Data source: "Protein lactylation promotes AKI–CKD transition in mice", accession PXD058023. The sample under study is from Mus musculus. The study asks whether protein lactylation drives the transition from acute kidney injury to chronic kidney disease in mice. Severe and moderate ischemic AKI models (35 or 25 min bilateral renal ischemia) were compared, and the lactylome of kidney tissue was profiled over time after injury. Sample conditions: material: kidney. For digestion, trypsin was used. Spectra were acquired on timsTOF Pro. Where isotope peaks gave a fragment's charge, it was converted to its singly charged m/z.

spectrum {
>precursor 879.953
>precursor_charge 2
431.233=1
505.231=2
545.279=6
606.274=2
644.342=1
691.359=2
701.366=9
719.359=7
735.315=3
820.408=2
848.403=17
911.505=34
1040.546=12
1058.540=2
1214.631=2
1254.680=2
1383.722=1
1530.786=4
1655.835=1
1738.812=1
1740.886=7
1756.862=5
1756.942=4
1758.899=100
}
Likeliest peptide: IDFEK(hib)EPLGVNAQGR
Certainty: highly likely
Calculated mass: 1757.8948 Da; Explained intensity: 91%; Bonds covered: 9 of 14; Observed mass: 1757.891 Da
Peak annotations:
431.233  y(4)
505.231  b(4)
545.279  y(5)
606.274  int DFEK(hib)
644.342  y(6)
691.359  b(12)-18(2+)
701.366  y(7)
719.359  b(5)
820.408  a(6)
848.403  b(6)
911.505  y(9)
1040.546  y(10)
1058.540  b(8)
1214.631  b(10)
1254.680  y(11)
1383.722  y(12)
1530.786  y(13)
1758.899  precursor